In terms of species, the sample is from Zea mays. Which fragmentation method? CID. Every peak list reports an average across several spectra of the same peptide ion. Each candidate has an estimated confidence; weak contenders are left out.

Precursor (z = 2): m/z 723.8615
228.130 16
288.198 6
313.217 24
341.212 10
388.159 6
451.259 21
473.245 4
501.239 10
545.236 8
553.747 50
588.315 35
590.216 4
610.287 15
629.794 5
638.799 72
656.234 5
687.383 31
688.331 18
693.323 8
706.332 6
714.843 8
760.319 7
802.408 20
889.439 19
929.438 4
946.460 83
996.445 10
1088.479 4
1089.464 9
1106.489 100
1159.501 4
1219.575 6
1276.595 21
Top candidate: AVGIC[+57.0215]GSDVHYLR - firm
Mods: carbamidomethylation on C5; Chemical formula: C62H99N19O19S; Calculated monoisotopic mass: 1445.7085 Da; Cleavages seen: 11 of 12
What each peak is:
ion	m/z
b(3)	228.130
y(2)	288.198
a(4)	313.217
b(4)	341.212
int. GIC[+57.0215]G	388.159
y(3)	451.259
a(5)	473.245
b(5)	501.239
y(9)-NH3^2+	545.236
y(9)^2+	553.747
y(4)	588.315
y(10)^2+	610.287
y(11)-H2O^2+	629.794
y(11)^2+	638.799
y(5)	687.383
y(12)^2+	688.331
precursor-H2O^2+	714.843
b(8)	760.319
y(6)	802.408
y(7)	889.439
y(8)-NH3	929.438
y(8)	946.460
b(10)	996.445
y(9)-H2O	1088.479
y(9)-NH3	1089.464
y(9)	1106.489
b(11)	1159.501
y(10)	1219.575
y(11)	1276.595